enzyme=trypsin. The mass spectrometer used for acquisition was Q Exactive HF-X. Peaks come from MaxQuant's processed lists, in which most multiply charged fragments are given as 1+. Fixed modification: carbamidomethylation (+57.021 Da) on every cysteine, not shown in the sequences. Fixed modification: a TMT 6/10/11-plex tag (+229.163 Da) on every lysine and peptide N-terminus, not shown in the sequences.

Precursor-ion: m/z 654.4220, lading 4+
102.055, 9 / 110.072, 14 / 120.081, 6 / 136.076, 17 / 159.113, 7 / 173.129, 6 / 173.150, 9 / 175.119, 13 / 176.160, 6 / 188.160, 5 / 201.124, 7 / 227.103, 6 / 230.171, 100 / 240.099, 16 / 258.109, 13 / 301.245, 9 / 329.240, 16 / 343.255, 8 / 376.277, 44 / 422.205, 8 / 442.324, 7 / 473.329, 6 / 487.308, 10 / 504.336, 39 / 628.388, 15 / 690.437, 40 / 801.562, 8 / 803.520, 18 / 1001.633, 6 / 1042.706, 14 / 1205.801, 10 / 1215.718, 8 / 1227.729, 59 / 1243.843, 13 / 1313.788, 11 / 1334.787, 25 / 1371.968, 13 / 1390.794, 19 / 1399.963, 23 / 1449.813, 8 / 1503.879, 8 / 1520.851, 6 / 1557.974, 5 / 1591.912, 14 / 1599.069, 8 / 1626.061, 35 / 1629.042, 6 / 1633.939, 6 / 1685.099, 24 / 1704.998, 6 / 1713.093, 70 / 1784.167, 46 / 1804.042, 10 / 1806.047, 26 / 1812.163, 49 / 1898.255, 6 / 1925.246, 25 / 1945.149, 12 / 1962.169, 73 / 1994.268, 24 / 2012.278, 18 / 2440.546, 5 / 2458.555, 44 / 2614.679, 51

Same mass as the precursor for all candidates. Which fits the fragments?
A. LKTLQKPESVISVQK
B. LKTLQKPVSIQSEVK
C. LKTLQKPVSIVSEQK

A, that is, LKTLQKPESVISVQK. Counting the matched b and y ions gives 14 for A, 6 for B and 7 for C.

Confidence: 0.99
Annotation:
imm(E) 102.055
intact tag 230.171
b1+ 343.255
y1+ 376.277
y2-NH3+ 487.308
y2+ 504.336
y4+ 690.437
b3+ 801.562
y5+ 803.520
b5+ 1042.706
y9+ 1215.718
a6+ 1371.968
b6+ 1399.963
b8+ 1626.061
a9+ 1685.099
b9+ 1713.093
a10+ 1784.167
b10+ 1812.163
b11+ 1925.246
b12-H2O+ 1994.268
b12+ 2012.278
prec+ 2614.679